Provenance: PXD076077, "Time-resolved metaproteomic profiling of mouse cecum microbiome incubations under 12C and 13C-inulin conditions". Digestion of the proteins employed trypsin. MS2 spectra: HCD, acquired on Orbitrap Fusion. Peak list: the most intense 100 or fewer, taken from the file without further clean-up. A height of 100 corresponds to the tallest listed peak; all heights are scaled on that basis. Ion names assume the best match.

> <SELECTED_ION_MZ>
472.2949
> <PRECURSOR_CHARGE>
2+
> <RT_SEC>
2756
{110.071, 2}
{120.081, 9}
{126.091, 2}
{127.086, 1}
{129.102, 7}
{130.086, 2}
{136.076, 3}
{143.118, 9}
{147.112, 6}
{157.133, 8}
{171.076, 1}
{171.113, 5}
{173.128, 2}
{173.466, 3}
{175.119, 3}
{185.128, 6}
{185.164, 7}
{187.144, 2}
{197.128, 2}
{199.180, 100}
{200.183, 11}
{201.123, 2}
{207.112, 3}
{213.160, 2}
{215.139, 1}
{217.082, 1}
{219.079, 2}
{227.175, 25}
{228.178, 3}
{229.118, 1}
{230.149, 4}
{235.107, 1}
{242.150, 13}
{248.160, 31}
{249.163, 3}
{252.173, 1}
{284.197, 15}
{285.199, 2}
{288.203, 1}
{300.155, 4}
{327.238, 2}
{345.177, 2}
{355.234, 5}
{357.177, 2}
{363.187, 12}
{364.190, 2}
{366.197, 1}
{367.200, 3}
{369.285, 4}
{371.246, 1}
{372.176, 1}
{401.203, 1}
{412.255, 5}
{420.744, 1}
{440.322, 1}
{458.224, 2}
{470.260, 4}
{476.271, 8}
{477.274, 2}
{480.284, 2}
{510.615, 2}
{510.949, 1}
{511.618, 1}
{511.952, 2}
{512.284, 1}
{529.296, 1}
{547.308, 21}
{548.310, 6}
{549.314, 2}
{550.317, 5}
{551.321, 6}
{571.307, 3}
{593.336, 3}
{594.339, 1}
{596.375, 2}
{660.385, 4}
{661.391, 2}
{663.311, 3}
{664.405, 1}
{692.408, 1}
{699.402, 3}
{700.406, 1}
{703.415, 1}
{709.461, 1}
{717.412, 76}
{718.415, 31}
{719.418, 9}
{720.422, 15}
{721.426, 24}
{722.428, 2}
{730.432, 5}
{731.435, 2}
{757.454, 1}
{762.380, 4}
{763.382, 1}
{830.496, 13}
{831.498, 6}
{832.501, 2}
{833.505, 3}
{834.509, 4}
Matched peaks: y(1) (147.11); y(2) (248.16); y(3) (363.19); y(4) (476.27); y(5) (547.31); y(6) (660.39); y(7) (717.41); y(8) (830.50); b(2) (227.18); b(3) (284.20); y(1)-H2O (129.10); y(1)-NH3 (130.09); y(2)-H2O (230.15); y(3)-H2O (345.18); y(5)-H2O (529.30); y(7)-H2O (699.40); a(2) (199.18); LG-CO internal (143.12); IA-CO internal (157.13); LG internal (171.11); IA internal (185.13); LD-CO internal (201.12); DT internal (217.08); LD internal (229.12); GIA internal (242.15); ALD internal (300.16); LGIA internal (355.23); ALDT internal (401.20); a(2) 13C (200.18); b(2) 13C (228.18); y(2) 13C (249.16); b(3) 13C (285.20); y(3) 13C (364.19); y(4) 13C (477.27); y(5) 13C (548.31); y(5) 13C2 (549.31); y(6) 13C (661.39); y(7)-H2O 13C (700.41); y(7) 13C (718.42); y(7) 13C2 (719.42); y(8) 13C (831.50); y(8) 13C2 (832.50)
Interpretation: LLGIALDTK [99%]
Modifications: none
Elemental formula: C43H78N10O13
Error: +0.3 ppm
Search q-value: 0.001